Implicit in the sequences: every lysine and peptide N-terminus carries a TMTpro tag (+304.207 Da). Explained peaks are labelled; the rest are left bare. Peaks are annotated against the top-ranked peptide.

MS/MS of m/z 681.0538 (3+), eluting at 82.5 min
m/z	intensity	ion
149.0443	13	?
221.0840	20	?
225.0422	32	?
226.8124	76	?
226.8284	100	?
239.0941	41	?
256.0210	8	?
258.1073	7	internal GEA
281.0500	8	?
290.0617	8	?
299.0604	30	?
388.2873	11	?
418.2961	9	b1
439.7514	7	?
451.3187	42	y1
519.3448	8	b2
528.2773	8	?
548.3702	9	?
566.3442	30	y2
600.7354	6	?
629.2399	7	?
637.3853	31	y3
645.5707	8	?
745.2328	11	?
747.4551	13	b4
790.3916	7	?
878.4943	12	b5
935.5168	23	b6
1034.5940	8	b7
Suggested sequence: ITLN(deam)MGVGEAIADK (confidence 95%)
Formula: C77[13C]14H155N17[15N]4O28S
Theoretical neutral mass: 2040.1422 Da
Explained intensity: 31%
Bonds covered: 9 of 13
Order not shown by the fragments: L3-N4, G8-I11

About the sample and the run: Protease for the digest: trypsin. What were the spectra measured on? Orbitrap Fusion Lumos.